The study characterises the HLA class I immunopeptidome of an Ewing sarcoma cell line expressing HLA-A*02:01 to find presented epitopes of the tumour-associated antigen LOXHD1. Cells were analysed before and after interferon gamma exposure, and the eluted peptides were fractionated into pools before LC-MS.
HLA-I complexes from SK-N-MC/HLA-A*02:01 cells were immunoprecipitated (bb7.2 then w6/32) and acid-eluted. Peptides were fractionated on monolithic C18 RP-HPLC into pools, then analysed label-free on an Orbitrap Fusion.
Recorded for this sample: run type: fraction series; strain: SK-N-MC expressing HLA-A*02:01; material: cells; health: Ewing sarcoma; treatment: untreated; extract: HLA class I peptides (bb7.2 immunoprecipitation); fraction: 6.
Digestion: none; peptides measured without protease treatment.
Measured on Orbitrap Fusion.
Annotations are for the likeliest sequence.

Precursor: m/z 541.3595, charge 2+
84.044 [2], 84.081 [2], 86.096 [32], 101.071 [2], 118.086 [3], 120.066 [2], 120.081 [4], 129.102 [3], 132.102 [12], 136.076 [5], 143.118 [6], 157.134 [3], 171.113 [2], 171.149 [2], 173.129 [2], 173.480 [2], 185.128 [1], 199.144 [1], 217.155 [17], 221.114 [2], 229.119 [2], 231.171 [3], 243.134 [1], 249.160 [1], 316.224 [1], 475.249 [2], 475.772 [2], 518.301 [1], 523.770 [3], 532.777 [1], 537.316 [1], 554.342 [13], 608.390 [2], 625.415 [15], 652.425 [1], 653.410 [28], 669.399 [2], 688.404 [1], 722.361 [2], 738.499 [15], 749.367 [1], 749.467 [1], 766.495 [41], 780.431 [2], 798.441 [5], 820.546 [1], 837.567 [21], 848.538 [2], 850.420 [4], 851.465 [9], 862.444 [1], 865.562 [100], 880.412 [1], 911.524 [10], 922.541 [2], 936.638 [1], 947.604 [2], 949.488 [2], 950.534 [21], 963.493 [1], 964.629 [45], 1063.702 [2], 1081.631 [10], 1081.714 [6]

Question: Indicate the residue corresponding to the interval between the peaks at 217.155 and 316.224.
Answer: Observed difference: 99.069. Matching residue: valine (V). Residue mass: 99.068.

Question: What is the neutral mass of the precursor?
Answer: First m/z − 1.00728, then × 2: 1080.704 Da.

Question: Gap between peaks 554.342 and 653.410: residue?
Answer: Measured gap 99.068 versus residue mass 99.068: a match to valine (V).

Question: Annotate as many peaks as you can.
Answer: y1 (118.09), y2 (217.16), y3 (316.22), b5 (554.34), b6 (653.41), b7 (766.50), b8 (865.56), b9 (964.63), y2-H2O (199.14), b5-NH3 (537.32), b7-NH3 (749.47), b8-NH3 (848.54), b9-NH3 (947.60), a6 (625.42), a7 (738.50), a8 (837.57), a9 (936.64), parent (1081.71), int. LG-CO (143.12), int. LG (171.11), immonium L/I (86.10)

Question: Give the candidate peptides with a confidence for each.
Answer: RLLGNVLVVV
Conf.: high
Lower-ranked matches: none